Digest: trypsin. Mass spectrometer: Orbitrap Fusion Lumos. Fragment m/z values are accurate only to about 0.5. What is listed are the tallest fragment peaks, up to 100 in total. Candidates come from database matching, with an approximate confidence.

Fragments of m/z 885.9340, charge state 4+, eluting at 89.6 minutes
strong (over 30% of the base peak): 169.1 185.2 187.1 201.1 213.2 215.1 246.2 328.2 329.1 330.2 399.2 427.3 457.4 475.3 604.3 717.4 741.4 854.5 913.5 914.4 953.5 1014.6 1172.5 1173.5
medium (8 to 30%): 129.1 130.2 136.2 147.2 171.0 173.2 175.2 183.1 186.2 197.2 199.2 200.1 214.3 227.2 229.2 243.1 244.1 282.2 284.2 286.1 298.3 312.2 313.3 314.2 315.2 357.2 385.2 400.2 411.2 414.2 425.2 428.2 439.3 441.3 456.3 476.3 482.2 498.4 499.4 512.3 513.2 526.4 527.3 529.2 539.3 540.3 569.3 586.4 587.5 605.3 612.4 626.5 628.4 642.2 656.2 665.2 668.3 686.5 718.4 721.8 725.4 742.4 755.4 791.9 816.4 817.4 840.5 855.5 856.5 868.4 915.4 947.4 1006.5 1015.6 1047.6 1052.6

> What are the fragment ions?
mz,ion
129.1,y1-H2O
147.2,y1
185.2,a2
213.2,b2
246.2,y2
328.2,b3
427.3,b4
457.4,y9 2+
475.3,y5
476.3,y5 M+1
604.3,y6
605.3,y6 M+1
626.5,b6
717.4,y7
718.4,y7 M+1
741.4,b7
742.4,b7 M+1
816.4,y8
854.5,b8
913.5,y9
914.4,y9 M+1
953.5,b9
1014.6,y10
1015.6,y10 M+1
1052.6,b10

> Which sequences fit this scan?
LVDVAQDLVVTEDDC[Carbamidomethyl]GTHEGILM[Oxidation]TPVIEGGDVK
Match probability: 99%

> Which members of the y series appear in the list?
y1, y2, y5, y6, y7, y8, y9 and y10.

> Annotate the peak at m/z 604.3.
m/z 604.3: y6, the last 6 residues (EGGDVK), charge 1+.

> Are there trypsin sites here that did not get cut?
None were missed.